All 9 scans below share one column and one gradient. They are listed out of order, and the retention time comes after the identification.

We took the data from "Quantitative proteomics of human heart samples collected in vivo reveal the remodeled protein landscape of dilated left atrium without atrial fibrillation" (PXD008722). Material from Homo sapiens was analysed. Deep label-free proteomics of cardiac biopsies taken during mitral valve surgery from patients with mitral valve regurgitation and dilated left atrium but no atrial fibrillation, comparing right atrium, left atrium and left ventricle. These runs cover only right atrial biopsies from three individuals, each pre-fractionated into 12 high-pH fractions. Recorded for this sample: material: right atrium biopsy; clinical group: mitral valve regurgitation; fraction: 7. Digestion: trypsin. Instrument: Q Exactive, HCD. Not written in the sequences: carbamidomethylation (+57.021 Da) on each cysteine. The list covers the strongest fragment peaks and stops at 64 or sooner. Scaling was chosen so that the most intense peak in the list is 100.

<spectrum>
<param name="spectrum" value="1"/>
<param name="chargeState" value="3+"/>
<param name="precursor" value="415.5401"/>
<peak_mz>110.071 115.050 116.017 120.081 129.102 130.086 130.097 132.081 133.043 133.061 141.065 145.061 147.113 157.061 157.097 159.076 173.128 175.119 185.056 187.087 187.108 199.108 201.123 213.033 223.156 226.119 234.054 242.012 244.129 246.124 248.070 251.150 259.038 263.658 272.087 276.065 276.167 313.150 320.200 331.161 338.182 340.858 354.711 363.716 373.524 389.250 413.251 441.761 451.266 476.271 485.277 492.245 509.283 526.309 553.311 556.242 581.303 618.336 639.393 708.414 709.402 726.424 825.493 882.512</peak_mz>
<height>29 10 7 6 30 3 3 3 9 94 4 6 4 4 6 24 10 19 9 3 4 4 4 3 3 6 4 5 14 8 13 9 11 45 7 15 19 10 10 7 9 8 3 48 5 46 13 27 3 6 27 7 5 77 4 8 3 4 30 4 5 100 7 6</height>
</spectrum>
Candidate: DCSGVSLHLTR
Probability correct: 0.99
What each peak is: {"y1": 175.119, "y2": 276.167, "y3": 389.250, "y4": 526.309, "y4^2": 263.658, "y5": 639.393, "y5^2": 320.200, "y6": 726.424, "y6^2": 363.716, "y7": 825.493, "y7^2": 413.251, "y8": 882.512, "y8^2": 441.761, "y9^2": 485.277, "b2": 276.065, "y4-NH3": 509.283, "y6-H2O": 708.414, "y6-NH3": 709.402, "y6-H2O^2": 354.711, "y9-H2O^2": 476.271, "a2": 248.070, "int. GV-CO": 129.102, "int. SG": 145.061, "int. GV": 157.097, "int. SL-CO": 173.128, "int. VS": 187.108, "int. SL": 201.123, "int. LH-CO": 223.156, "int. SGV-H2O": 226.119, "int. SGV": 244.129, "int. LH": 251.150, "int. SGVS": 331.161, "int. SLH": 338.182, "int. SLHL": 451.266, "immonium H": 110.071, "immonium C(cam)": 133.043}
Elution time: 26.8 minutes

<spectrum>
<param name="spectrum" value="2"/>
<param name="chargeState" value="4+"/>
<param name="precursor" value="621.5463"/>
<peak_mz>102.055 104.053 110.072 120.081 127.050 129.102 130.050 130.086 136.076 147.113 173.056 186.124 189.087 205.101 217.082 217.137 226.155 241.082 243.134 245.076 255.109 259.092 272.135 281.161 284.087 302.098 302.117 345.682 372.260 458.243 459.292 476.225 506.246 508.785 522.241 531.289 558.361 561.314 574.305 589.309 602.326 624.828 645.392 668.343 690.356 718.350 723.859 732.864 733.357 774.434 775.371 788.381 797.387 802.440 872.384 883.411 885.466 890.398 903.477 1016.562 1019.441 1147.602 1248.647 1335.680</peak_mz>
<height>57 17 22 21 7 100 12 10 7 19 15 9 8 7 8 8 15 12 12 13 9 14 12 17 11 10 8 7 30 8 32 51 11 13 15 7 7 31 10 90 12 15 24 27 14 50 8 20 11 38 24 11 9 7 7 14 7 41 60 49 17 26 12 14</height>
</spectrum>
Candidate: DRFGLEGDEESTMLEESVSPKK
Probability correct: 0.99
What each peak is: {"y1": 147.113, "y3": 372.260, "y4": 459.292, "y5": 558.361, "y6": 645.392, "y7": 774.434, "y8": 903.477, "y9": 1016.562, "y9^2": 508.785, "y10": 1147.602, "y10^2": 574.305, "y11": 1248.647, "y11^2": 624.828, "y12": 1335.680, "y12^2": 668.343, "y13^2": 732.864, "y14^2": 797.387, "y16^2": 883.411, "b2": 272.135, "b4": 476.225, "b5": 589.309, "b6": 718.350, "b7": 775.371, "b8": 890.398, "b9": 1019.441, "y1-H2O": 129.102, "y1-NH3": 130.086, "y8-H2O": 885.466, "y13-H2O^2": 723.859, "y14-H2O^2": 788.381, "b2-NH3": 255.109, "b8-H2O": 872.384, "a5": 561.314, "a6": 690.356, "int. GD": 173.056, "int. ST": 189.087, "int. ES": 217.082, "int. PK": 226.155, "int. EE-H2O": 241.082, "int. LE": 243.134, "int. DE": 245.076, "int. EE": 259.092, "int. EGD-H2O": 284.087, "int. EGD": 302.098, "immonium E": 102.055, "immonium M": 104.053, "immonium F": 120.081}
Elution time: 43.2 minutes

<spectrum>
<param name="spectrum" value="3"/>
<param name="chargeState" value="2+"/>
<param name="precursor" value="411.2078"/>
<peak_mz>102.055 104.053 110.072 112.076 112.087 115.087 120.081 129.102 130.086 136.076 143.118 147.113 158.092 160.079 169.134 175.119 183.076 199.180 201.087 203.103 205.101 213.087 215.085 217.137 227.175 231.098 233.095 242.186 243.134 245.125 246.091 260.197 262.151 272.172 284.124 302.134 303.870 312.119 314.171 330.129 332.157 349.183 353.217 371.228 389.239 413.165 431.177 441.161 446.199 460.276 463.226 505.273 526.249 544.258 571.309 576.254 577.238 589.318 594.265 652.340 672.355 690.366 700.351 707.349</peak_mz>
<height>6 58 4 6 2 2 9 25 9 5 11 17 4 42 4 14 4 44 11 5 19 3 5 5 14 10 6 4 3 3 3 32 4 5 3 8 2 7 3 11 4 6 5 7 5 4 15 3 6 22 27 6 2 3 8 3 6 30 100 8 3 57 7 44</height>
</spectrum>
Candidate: MTEAELK
Probability correct: 0.99
What each peak is: {"y1": 147.113, "y2": 260.197, "y3": 389.239, "y4": 460.276, "y5": 589.318, "y6": 690.366, "b2": 233.095, "y1-H2O": 129.102, "y1-NH3": 130.086, "y2-H2O": 242.186, "y3-H2O": 371.228, "y5-H2O": 571.309, "y6-H2O": 672.355, "b2-H2O": 215.085, "a2": 205.101, "int. TEA-H2O": 284.124, "int. TEA": 302.134, "int. EAE-H2O": 312.119, "int. AEL": 314.171, "int. EAE": 330.129, "int. TEAE": 431.177, "immonium E": 102.055, "immonium M": 104.053}
Probably mixed in: ILMNSSR (2+), giving y1 175.119, b2 227.175, y2 262.151, y3 349.183, y4 463.226, y5 594.265, y6 707.349
Elution time: 13.3 minutes

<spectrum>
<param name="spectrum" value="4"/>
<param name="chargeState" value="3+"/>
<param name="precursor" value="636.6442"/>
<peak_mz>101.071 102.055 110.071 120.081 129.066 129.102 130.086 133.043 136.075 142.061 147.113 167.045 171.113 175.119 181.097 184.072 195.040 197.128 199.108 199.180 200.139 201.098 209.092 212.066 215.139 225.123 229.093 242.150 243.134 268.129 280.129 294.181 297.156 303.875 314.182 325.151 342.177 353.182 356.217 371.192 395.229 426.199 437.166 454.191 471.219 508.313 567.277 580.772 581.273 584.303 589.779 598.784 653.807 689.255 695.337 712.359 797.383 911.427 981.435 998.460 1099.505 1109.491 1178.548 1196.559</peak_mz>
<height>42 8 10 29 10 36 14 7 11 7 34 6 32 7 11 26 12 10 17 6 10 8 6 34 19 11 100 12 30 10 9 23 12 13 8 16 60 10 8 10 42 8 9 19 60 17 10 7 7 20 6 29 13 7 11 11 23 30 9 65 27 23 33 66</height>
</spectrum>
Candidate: NNIEIQPTSNCEITFK
Probability correct: 0.99
What each peak is: {"y1": 147.113, "y2": 294.181, "y3": 395.229, "y4": 508.313, "y6": 797.383, "y7": 911.427, "y8": 998.460, "y9": 1099.505, "y10": 1196.559, "y10^2": 598.784, "b2": 229.093, "b3": 342.177, "b4": 471.219, "b5": 584.303, "b6": 712.359, "y1-H2O": 129.102, "y1-NH3": 130.086, "y8-NH3": 981.435, "y10-H2O": 1178.548, "y10-H2O^2": 589.779, "y11-H2O^2": 653.807, "b2-NH3": 212.066, "b3-NH3": 325.151, "b4-NH3": 454.191, "b5-NH3": 567.277, "b6-NH3": 695.337, "a2": 201.098, "a3": 314.182, "int. PT-CO": 171.113, "int. PT-H2O": 181.097, "int. IT-H2O": 197.128, "int. PT": 199.108, "int. IT": 215.139, "int. IE-H2O": 225.123, "int. IQ": 242.150, "int. IE": 243.134, "int. EIQ-H2O": 353.182, "int. IEI": 356.217, "int. EIQ": 371.192, "int. PTSNCE": 689.255, "immonium Q": 101.071, "immonium E": 102.055, "immonium F": 120.081, "immonium C(cam)": 133.043}
Elution time: 41.4 minutes

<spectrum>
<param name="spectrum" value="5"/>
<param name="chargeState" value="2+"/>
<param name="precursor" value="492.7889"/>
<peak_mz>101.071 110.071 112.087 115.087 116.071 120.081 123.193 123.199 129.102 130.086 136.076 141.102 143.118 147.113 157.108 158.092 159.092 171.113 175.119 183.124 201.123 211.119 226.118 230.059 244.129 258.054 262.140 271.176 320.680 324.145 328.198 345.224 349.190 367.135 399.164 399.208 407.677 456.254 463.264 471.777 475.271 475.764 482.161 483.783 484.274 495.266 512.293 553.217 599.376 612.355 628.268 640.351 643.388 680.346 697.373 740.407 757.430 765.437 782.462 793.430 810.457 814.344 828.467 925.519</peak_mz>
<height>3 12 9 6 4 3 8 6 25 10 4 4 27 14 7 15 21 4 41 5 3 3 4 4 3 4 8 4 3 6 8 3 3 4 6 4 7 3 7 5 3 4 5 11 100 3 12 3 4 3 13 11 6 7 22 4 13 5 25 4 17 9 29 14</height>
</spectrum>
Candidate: RANGIQGLR
Probability correct: 0.99
What each peak is: {"y1": 175.119, "y3": 345.224, "y6": 643.388, "y7": 757.430, "y8": 828.467, "b4": 399.208, "b5": 512.293, "b6": 640.351, "b6^2": 320.680, "b7": 697.373, "b7^2": 349.190, "b8": 810.457, "y1-H2O": 157.108, "y1-NH3": 158.092, "y2-NH3": 271.176, "y3-NH3": 328.198, "y4-NH3": 456.254, "y7-NH3": 740.407, "b2-NH3": 211.119, "b5-NH3": 495.266, "b7-NH3": 680.346, "b8-NH3": 793.430, "a6": 612.355, "a8": 782.462, "prec-H2O^2": 483.783, "prec-NH3^2": 484.274, "int. GI-CO": 143.118, "int. GI": 171.113, "immonium Q": 101.071, "immonium R-NH3": 112.087}
Elution time: 12.4 minutes

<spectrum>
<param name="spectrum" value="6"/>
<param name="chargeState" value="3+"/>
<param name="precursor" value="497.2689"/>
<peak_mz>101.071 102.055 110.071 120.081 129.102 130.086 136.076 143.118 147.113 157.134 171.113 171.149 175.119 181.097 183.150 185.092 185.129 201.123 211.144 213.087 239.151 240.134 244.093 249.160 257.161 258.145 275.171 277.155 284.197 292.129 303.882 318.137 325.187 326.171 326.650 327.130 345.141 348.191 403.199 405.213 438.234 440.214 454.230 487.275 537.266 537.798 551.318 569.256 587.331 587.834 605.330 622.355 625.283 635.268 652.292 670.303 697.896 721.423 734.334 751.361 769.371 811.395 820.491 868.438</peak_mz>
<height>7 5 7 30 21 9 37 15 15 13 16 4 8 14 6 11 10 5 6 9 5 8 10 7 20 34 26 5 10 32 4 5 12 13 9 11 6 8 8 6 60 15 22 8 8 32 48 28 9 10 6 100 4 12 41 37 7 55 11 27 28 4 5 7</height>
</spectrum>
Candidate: DPLNETVVALYQK
Probability correct: 0.98
What each peak is: {"y1": 147.113, "y2": 275.171, "y3": 438.234, "y4": 551.318, "y5": 622.355, "y6": 721.423, "y7": 820.491, "b2": 213.087, "b3": 326.171, "b4": 440.214, "b5": 569.256, "b6": 670.303, "b7": 769.371, "b8": 868.438, "y1-H2O": 129.102, "y1-NH3": 130.086, "y2-H2O": 257.161, "y2-NH3": 258.145, "y5-NH3": 605.330, "b6-H2O": 652.292, "b7-H2O": 751.361, "a2": 185.092, "int. VA-CO": 143.118, "int. AL-CO": 157.134, "int. VA": 171.113, "int. PL-CO": 183.150, "int. AL": 185.129, "int. TV": 201.123, "int. PL": 211.144, "int. NE": 244.093, "int. LY-CO": 249.160, "int. LY": 277.155, "int. VAL": 284.197, "int. YQ": 292.129, "int. PLN": 325.187, "int. NET-H2O": 327.130, "int. NET": 345.141, "int. ALY": 348.191, "int. LYQ": 405.213, "int. PLNE": 454.230, "immonium Q": 101.071, "immonium E": 102.055, "immonium Y": 136.076}
Elution time: 50.0 minutes

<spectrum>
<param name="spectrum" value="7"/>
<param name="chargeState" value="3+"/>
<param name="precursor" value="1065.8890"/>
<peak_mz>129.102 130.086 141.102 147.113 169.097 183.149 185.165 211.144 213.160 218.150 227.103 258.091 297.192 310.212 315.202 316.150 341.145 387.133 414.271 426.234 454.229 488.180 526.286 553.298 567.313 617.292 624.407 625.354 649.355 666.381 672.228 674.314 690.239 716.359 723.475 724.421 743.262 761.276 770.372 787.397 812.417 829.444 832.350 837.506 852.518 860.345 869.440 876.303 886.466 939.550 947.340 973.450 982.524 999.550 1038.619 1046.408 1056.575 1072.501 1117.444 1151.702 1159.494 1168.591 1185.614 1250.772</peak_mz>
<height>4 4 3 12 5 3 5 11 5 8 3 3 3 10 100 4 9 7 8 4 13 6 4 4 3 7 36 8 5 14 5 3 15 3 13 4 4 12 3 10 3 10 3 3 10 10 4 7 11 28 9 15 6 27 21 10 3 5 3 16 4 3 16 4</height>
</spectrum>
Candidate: VLPENIYGIGEPCETSDAVLVSEVPLVPAK
Probability correct: 0.99
What each peak is: {"y1": 147.113, "y2": 218.150, "y3": 315.202, "y4": 414.271, "y6": 624.407, "y7": 723.475, "y8": 852.518, "y9": 939.550, "y10": 1038.619, "y11": 1151.702, "y12": 1250.772, "b2": 213.160, "b3": 310.212, "b5": 553.298, "b6": 666.381, "b7": 829.444, "b8": 886.466, "b9": 999.550, "b10": 1056.575, "b11": 1185.614, "y1-H2O": 129.102, "y1-NH3": 130.086, "y3-H2O": 297.192, "b6-NH3": 649.355, "b7-NH3": 812.417, "b8-NH3": 869.440, "b9-NH3": 982.524, "b11-NH3": 1168.591, "a2": 185.165, "int. PA-CO": 141.102, "int. PA": 169.097, "int. LP-CO": 183.149, "int. LP": 211.144, "int. PE": 227.103, "int. PC": 258.091, "int. VSE": 316.150, "int. PEN": 341.145, "int. EPC": 387.133, "int. LPEN": 454.229, "int. PCET": 488.180, "int. PENIY": 617.292, "int. PENIYG": 674.314, "int. PCETSD": 690.239}
Elution time: 55.5 minutes

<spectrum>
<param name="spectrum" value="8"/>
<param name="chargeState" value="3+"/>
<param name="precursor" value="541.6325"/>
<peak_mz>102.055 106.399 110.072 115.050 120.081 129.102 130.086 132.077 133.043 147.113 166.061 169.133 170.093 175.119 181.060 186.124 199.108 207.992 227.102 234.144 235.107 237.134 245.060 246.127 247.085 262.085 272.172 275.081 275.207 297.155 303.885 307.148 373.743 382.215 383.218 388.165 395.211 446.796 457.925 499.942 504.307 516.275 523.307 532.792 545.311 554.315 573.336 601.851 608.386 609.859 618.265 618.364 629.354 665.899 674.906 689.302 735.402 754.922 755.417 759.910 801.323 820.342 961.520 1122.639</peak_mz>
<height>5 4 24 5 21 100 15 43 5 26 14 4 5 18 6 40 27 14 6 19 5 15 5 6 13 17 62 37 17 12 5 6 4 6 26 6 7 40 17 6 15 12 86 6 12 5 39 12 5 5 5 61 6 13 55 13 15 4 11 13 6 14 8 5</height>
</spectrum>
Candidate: NCILDDKRPHVKK
Probability correct: 0.99
What each peak is: {"y1": 147.113, "y2": 275.207, "y5": 608.386, "y7^2": 446.796, "y8^2": 504.307, "y9": 1122.639, "y10^2": 618.364, "y11^2": 674.906, "y12^2": 754.922, "b2": 275.081, "b3": 388.165, "y1-H2O": 129.102, "y1-NH3": 130.086, "y11-H2O^2": 665.899, "a2": 247.085, "immonium H": 110.072, "immonium C(cam)": 133.043}
Elution time: 11.9 minutes

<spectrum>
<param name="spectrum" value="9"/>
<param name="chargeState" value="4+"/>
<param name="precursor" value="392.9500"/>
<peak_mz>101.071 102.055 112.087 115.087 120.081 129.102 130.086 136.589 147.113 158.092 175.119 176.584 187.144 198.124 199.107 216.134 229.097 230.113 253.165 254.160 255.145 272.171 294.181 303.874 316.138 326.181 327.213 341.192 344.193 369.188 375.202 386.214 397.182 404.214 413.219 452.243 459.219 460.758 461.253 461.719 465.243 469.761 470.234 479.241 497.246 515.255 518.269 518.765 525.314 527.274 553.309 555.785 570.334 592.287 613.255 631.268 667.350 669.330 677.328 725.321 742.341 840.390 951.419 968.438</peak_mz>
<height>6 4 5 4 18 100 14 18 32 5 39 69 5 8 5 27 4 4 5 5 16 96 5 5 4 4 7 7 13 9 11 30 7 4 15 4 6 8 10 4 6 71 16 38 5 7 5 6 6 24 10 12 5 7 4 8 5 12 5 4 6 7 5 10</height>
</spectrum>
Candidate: SKQDGDLRGPENPR
Probability correct: 0.98
What each peak is: {"y1": 175.119, "y2": 272.171, "y2^2": 136.589, "y3": 386.214, "y4": 515.255, "y6": 669.330, "y7^2": 413.219, "y8^2": 469.761, "y9^2": 527.274, "y10^2": 555.785, "y12^2": 677.328, "b2": 216.134, "b3": 344.193, "b4": 459.219, "b4^2": 230.113, "b6": 631.268, "b6^2": 316.138, "b9^2": 479.241, "b11^2": 592.287, "y1-NH3": 158.092, "y2-H2O": 254.160, "y2-NH3": 255.145, "y3-NH3": 369.188, "y4-H2O": 497.246, "y7-H2O^2": 404.214, "y8-H2O^2": 460.758, "y8-NH3^2": 461.253, "y9-H2O^2": 518.269, "b2-H2O": 198.124, "b2-NH3": 199.107, "b3-H2O": 326.181, "b6-H2O": 613.255, "b9-H2O^2": 470.234, "b10-H2O^2": 518.765, "int. LRG": 327.213, "immonium Q": 101.071, "immonium E": 102.055, "immonium R-NH3": 112.087}
Elution time: 10.1 minutes